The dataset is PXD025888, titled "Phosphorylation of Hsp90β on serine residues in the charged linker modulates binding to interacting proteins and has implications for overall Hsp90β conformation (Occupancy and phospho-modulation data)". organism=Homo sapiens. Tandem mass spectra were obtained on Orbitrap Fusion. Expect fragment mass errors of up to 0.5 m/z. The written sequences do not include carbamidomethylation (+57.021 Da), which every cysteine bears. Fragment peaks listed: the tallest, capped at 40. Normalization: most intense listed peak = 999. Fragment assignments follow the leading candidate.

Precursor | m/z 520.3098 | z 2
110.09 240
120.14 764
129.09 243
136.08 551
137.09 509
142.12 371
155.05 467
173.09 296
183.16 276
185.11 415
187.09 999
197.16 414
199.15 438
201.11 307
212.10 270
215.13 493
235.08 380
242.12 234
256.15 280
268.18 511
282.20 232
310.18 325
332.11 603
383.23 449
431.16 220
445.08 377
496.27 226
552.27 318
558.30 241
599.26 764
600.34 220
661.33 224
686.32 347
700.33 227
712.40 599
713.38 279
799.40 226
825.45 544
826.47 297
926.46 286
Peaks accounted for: [(155.05, "y1"), (187.09, "a2"), (197.16, "b2-H2O"), (215.13, "b2"), (268.18, "y2"), (310.18, "b3-H2O"), (383.23, "y3"), (599.26, "y5"), (600.34, "y5 M+1"), (712.40, "y6"), (713.38, "y6 M+1"), (825.45, "y7"), (826.47, "y7 M+1"), (926.46, "y8")]
Sequence: LTLISEDIK(+8.01) - 99%
Modified residues: a heavy SILAC label on K9
Chemical formula: C40[13C]6H82N8[15N]2O16
Monoisotopic mass: 1038.6052 Da
Cleavages seen: 7 of 8
Source protein: Tyrosine-protein phosphatase non-receptor type 1 (PTPN1, P18031)
Organism: Homo sapiens
Measured neutral mass: 1038.605 Da
Residues whose order the peaks leave open: S5-E6